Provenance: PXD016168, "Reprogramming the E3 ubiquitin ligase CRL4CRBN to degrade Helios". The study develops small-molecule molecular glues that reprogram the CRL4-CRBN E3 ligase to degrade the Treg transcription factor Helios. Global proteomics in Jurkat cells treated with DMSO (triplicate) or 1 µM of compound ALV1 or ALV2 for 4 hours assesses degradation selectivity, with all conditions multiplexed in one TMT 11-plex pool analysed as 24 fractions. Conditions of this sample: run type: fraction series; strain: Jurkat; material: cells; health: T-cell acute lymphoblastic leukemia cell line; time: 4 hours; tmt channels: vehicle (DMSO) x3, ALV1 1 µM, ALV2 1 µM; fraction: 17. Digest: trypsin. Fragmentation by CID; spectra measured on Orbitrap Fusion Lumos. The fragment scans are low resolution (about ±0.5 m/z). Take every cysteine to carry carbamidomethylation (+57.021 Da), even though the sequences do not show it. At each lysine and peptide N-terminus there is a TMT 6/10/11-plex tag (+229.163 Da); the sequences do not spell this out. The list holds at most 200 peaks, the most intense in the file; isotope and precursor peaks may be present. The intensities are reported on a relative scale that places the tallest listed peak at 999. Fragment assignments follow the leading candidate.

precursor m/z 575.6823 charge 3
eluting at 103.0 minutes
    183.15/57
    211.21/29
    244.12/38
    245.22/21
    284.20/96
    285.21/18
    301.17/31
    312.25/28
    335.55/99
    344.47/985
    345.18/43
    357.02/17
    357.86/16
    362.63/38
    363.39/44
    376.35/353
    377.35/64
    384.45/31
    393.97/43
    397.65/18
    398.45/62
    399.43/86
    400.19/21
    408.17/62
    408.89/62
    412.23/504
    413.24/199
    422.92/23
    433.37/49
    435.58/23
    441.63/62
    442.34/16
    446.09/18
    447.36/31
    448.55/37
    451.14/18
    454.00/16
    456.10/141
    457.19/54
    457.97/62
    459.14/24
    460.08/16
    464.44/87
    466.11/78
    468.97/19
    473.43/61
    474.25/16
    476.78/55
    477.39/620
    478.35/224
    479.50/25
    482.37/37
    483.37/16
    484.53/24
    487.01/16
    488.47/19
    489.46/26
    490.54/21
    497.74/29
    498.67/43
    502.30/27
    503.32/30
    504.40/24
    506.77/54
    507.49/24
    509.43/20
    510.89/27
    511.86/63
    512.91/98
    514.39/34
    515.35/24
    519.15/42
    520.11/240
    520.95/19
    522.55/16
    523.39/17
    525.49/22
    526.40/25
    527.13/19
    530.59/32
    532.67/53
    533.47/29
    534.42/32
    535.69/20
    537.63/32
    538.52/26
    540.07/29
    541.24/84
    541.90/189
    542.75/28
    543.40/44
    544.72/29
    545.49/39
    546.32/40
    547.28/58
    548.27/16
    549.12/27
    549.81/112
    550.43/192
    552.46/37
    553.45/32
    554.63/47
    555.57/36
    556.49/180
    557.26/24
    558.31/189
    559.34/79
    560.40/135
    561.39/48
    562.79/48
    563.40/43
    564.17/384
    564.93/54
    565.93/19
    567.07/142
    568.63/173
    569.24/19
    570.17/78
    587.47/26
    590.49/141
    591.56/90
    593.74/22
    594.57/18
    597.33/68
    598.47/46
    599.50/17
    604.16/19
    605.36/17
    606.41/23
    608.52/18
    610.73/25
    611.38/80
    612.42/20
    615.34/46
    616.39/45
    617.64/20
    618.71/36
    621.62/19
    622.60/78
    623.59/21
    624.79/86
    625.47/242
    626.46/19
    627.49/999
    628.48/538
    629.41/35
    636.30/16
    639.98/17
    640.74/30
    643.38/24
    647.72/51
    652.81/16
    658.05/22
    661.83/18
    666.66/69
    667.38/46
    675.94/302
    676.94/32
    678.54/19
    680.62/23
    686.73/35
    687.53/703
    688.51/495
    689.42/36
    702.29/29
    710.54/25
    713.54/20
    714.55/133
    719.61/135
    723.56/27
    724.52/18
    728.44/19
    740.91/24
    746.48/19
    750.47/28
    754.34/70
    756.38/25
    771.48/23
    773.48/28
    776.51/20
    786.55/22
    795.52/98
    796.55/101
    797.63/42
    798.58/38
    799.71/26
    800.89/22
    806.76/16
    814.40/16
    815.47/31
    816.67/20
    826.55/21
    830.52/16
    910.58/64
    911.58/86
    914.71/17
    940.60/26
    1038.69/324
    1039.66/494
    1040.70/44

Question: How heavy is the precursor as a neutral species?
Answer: 1724.025 Da, calculated as (m/z − 1.00728) × 3.

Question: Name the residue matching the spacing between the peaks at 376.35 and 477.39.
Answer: The gap amounts to 101.04; the matching residue is threonine (T) at residue mass 101.05.

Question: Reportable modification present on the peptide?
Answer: None.

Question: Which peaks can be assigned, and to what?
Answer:
ion	m/z
y1	376.35
y2	477.39
y3	590.49
y4	687.53
y4^2	344.47
y8^2	549.81
b3	514.39
b4	627.49
b6	795.52
b7	910.58
b7^2	456.10
b8	1038.69
b8^2	520.11
b9^2	568.63
b10^2	624.79
y1+i	377.35
y2+i	478.35
b4+i	628.48

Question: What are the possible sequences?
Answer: GINIPADQPITK (very high, 99%)

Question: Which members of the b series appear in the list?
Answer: b3, b4, b6, b7, b8, b9 and b10.

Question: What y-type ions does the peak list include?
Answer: y1, y2, y3, y4 and y8.

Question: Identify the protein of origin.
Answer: Serine-protein kinase ATM (ATM, Q13315), residues 2644 to 2655.